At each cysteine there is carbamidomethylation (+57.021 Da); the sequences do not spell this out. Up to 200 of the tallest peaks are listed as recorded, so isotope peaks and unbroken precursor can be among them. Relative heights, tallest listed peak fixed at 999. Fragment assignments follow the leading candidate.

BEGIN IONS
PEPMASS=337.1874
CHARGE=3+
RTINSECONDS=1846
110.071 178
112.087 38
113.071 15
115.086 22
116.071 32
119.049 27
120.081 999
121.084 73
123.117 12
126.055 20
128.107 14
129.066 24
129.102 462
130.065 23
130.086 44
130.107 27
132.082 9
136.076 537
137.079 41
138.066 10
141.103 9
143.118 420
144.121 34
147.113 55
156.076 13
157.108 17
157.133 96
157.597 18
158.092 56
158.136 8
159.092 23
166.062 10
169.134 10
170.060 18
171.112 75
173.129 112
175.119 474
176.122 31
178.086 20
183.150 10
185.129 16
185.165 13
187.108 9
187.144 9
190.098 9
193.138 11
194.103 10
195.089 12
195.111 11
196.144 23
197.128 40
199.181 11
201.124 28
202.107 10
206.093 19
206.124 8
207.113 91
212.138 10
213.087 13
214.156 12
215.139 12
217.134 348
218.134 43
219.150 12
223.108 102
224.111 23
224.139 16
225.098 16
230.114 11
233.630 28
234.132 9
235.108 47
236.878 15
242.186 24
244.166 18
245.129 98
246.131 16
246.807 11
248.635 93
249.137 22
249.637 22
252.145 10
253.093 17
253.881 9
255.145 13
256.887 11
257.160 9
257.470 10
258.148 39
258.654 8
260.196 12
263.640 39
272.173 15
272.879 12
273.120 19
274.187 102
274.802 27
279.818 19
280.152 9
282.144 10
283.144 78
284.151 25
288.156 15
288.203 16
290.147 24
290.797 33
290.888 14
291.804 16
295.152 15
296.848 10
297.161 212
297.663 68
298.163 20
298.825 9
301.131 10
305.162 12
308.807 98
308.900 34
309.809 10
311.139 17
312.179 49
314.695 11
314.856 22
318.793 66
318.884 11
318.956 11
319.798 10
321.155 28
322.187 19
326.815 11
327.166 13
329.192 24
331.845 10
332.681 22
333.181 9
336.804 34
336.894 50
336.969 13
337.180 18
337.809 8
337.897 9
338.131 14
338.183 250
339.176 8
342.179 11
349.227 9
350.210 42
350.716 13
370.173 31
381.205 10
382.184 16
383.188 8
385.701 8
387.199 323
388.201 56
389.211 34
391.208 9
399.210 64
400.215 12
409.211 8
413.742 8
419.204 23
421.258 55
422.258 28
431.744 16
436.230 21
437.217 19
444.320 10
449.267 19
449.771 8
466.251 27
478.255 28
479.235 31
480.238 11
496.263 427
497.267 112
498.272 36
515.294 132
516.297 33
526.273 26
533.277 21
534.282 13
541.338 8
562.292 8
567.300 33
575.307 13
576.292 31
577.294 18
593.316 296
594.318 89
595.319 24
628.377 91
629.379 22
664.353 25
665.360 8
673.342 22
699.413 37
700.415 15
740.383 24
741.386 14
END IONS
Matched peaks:
  175.119 y1+ +R
  290.147 y2+ +D
  387.199 y3+ +P
  194.103 y3++
  515.294 y4+ +K
  258.148 y4++
  628.377 y5+ +L
  314.695 y5++
  699.413 y6+ +A
  350.210 y6++
  431.744 y7++ +Y
  311.139 b2+ +FY
  312.179 b5++ +ALK
  157.108 y1-H2O+
  158.092 y1-NH3+
  273.120 y2-NH3+
  370.173 y3-NH3+
  409.211 b7-H2O++
  283.144 a2+
  112.087 imm(R-NH3)
  120.081 imm(F)
  136.076 imm(Y)
  121.084 imm(F) iso1
  137.079 imm(Y) iso1
  176.122 y1+ iso1
  388.201 y3+ iso1
  516.297 y4+ iso1
  629.379 y5+ iso1
  700.415 y6+ iso1
Proposed sequence: FYALKPDR, 99%
Precursor mass error: +1.1 ppm
Matched intensity: 34%
Protein match: NmrA-like family domain-containing protein 1 (NMRAL1, G1SRN2)
Location: 263-270
Species: Oryctolagus cuniculus
Order not shown by the fragments: none
Probable co-eluting peptide: AVPFPPSHR [z=3] - b2+ 171.112, y3+ 399.210, y4+ 496.263, y5+ 593.316, y6+ 740.383

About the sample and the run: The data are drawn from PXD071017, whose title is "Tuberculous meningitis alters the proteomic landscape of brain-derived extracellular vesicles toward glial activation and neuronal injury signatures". The sample derives from Oryctolagus cuniculus. Experimental condition: material: brain-derived extracellular vesicles. The peptides come from proteins digested with trypsin. Spectra from Orbitrap Exploris 240.